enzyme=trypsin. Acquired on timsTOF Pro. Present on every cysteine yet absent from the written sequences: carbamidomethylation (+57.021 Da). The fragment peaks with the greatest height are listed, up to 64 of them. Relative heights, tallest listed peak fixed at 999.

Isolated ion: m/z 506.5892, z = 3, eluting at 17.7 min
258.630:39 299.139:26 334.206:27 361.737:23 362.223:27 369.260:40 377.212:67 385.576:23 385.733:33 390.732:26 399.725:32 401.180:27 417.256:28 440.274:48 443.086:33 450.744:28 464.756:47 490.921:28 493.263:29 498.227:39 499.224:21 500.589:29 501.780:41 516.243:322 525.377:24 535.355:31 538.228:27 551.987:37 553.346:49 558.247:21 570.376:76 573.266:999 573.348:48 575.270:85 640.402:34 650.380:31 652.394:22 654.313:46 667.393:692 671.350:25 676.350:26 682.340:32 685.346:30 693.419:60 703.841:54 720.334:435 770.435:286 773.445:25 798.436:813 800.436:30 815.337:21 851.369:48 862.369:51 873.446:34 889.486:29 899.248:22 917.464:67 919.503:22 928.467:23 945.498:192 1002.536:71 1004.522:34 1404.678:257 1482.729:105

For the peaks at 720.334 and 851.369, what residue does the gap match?
For a gap of 131.035, the match is methionine (M), with residue mass 131.040.

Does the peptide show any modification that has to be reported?
The answer is no.

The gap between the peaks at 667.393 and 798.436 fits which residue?
gap=131.043; residue=methionine (M); residue mass=131.040

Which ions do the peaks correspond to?
y4 at 516.243 | y5 at 573.266 | y6 at 720.334 | y7 at 851.369 | y12 at 1404.678 | b3 at 369.260 | b5 at 553.346 | b6 at 667.393 | b7 at 798.436 | b7 2+ at 399.725 | b8 at 945.498 | b9 at 1002.536 | y3-H2O at 401.180 | y4-H2O at 498.227 | y4-NH3 at 499.224 | b8-NH3 at 928.467 | a7 at 770.435 | precursor-H2O 3+ at 500.589 | internal PSN at 299.139

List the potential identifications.
IVRPSNMFGPEDR (confident)

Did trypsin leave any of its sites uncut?
No, none.

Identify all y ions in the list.
y4, y5, y6, y7 and y12.

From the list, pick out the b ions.
b3, b5, b6, b7, b8 and b9.